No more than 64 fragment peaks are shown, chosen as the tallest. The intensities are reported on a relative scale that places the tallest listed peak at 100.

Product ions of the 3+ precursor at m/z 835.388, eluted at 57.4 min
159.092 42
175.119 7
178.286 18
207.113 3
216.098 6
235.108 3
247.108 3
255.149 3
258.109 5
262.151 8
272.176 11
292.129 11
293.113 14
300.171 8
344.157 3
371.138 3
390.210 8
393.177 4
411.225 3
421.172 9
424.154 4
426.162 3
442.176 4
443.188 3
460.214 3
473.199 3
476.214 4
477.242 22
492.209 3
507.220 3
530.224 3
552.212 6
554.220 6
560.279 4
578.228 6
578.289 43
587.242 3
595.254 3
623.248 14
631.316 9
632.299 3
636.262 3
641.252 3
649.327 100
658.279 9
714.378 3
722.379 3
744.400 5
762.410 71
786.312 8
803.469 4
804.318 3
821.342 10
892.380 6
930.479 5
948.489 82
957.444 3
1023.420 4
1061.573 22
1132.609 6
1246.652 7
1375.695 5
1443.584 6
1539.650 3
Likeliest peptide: GAYEMAYSQQENALWLATSQSR - 0.99
Explained intensity: 84% | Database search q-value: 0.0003 | Source protein: Uncharacterized protein YncE (yncE, Q8X9X2) | Location: 42-63 | Species: Escherichia coli | Observed mass: 2503.142 Da
Ions assigned: 159.092 is imm. W | 175.119 is y1 | 207.113 is internal AY-CO | 216.098 is internal SQ | 235.108 is internal AY | 258.109 is internal QE | 262.151 is y2 | 272.176 is internal LW-CO | 292.129 is b3 | 293.113 is internal YE | 300.171 is internal LW | 344.157 is internal SQQ | 390.210 is y3 | 393.177 is a4 | 421.172 is b4 | 424.154 is internal YEM | 443.188 is internal QENA | 460.214 is y4-NH3 | 473.199 is internal SQQE | 477.242 is y4 | 507.220 is internal YSQQ | 552.212 is b5 | 560.279 is y5-H2O | 578.289 is y5 | 595.254 is a6 | 623.248 is b6 | 631.316 is y6-H2O | 632.299 is y6-NH3 | 649.327 is y6 | 744.400 is y7-H2O | 762.410 is y7 | 786.312 is b7 | 930.479 is y8-H2O | 948.489 is y8 | 1061.573 is y9 | 1132.609 is y10 | 1246.652 is y11 | 1375.695 is y12 | 1443.584 is b13 | 1539.650 is b14-NH3

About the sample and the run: The sample was prepared from Escherichia coli. Anti-FLAG pulldown with TEV elution; sulfo-SDA crosslinking (50-1000 µM) with UV stimulation at 365 nm; LysC/trypsin digestion; Superdex peptide SEC fractionation; nanoLC on 50 cm EASY-Spray C18; Orbitrap Fusion Lumos DDA with HCD; xiSEARCH. Digested with trypsin. Instrument | Orbitrap Fusion Lumos.